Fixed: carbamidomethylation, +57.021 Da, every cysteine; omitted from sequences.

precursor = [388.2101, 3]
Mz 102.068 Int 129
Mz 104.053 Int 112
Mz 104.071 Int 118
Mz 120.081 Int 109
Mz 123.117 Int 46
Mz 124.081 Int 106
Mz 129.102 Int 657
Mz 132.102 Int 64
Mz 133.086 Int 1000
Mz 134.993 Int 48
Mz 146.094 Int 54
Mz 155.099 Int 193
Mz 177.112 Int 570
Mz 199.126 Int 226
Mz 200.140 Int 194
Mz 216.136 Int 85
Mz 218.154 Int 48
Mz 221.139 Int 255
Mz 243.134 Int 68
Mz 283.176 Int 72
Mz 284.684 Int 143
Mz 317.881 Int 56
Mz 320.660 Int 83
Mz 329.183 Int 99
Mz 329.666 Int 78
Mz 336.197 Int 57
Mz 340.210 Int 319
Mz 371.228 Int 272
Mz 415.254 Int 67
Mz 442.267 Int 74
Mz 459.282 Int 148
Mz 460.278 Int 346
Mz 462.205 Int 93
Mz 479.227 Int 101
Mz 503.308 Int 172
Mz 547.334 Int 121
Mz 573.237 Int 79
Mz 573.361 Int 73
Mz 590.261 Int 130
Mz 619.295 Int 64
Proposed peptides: {"SKMDQLAKEL": 0.99}
PTMs: none
Formula: C49H87N13O17S
Monoisotopic mass: 1161.6064 Da
Matched intensity: 22%
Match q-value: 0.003
From protein: Chromogranin-A (CHGA, P10645)
Position in protein: 343-352
Species: Homo sapiens
Precursor neutral mass: 1161.608 Da
What each peak is:
Mz 102.068 Int 129 = none
Mz 104.053 Int 112 = imm M
Mz 104.071 Int 118 = none
Mz 120.081 Int 109 = none
Mz 123.117 Int 46 = none
Mz 124.081 Int 106 = none
Mz 129.102 Int 657 = none
Mz 132.102 Int 64 = y1+
Mz 133.086 Int 1000 = none
Mz 134.993 Int 48 = none
Mz 146.094 Int 54 = none
Mz 155.099 Int 193 = none
Mz 177.112 Int 570 = none
Mz 199.126 Int 226 = none
Mz 200.140 Int 194 = none
Mz 216.136 Int 85 = b2+
Mz 218.154 Int 48 = none
Mz 221.139 Int 255 = none
Mz 243.134 Int 68 = y2-H2O+
Mz 283.176 Int 72 = none
Mz 284.684 Int 143 = none
Mz 317.881 Int 56 = none
Mz 320.660 Int 83 = none
Mz 329.183 Int 99 = internal AKE
Mz 329.666 Int 78 = none
Mz 336.197 Int 57 = none
Mz 340.210 Int 319 = none
Mz 371.228 Int 272 = y3-H2O+
Mz 415.254 Int 67 = none
Mz 442.267 Int 74 = y4-H2O+
Mz 459.282 Int 148 = none
Mz 460.278 Int 346 = y4+
Mz 462.205 Int 93 = b4+
Mz 479.227 Int 101 = none
Mz 503.308 Int 172 = none
Mz 547.334 Int 121 = none
Mz 573.237 Int 79 = b5-NH3+
Mz 573.361 Int 73 = y5+
Mz 590.261 Int 130 = b5+
Mz 619.295 Int 64 = none

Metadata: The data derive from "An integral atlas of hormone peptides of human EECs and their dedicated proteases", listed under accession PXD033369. Material from Homo sapiens was analysed. Conditions of this sample: genotype: wild type. Prep note: protease digestion skipped. These spectra were measured on Orbitrap Exploris 480.